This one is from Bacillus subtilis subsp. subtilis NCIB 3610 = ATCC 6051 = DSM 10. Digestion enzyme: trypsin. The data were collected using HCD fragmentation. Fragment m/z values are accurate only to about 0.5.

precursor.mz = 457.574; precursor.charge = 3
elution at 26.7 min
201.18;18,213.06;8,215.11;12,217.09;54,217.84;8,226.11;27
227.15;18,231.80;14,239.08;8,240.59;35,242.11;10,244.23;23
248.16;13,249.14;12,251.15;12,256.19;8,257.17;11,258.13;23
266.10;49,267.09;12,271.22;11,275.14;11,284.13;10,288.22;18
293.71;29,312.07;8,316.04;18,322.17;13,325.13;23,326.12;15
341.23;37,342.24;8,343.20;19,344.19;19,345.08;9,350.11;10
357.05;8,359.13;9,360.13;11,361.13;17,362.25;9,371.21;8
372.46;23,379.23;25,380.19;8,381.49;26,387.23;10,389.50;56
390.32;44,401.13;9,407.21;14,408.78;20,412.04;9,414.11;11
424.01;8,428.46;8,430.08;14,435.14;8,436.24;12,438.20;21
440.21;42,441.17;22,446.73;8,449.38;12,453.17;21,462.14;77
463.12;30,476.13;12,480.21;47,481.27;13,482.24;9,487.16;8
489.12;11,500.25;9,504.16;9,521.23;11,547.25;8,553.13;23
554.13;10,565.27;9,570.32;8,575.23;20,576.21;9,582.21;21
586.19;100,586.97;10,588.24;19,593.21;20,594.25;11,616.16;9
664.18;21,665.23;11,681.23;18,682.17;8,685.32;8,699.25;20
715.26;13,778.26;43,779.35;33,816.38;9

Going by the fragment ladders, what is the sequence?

The precursor is at m/z 457.574, its charge is 3+, and its neutral mass is 1369.700 Da.

y ions: C-terminus first, starting mass water plus a proton (19.018):
y2 275.14: +256.12 = a mass that would fit K/Q + K/Q
y3 438.20: +163.06 = Y
y5 681.23: +243.03 = possibly D + K/Q, or E + N, or G + W, or R + S
y6 778.26: +97.03 = P
Delta mass, final y ion to intact peptide (MH+): 592.45 = an open gap

From the N-terminus, the b series, with one proton (1.007) as its origin:
b2 266.10: +265.09 = possibly H + K/Q
b3 379.23: +113.13 = L/I
b4 480.21: +100.98 = T
b5 593.21: +113.00 = L/I

Combined: {265.09}LTLP{243.03}Y{256.12}. These steps give only the mass of each gap. Leu and Ile weigh the same, so both are written L.

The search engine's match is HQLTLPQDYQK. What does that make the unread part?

- HQ: calculated 265.117, observed 265.09
- QD: calculated 243.086, observed 243.03
- QK: calculated 256.154, observed 256.12
Whole peptide: calculated 1369.699 Da, measured 1369.700.

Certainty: confident
Assignments: b4^2 at 240.59, y2-H2O at 257.17, y2-NH3 at 258.13, b2 at 266.10, y2 at 275.14, y5^2 at 341.23, b3-H2O at 361.13, b3 at 379.23, b3+i at 380.19, y6^2 at 389.50, y3 at 438.20, b4 at 480.21, b4+i at 481.27, b5 at 593.21, y5 at 681.23, y5+i at 682.17, y6 at 778.26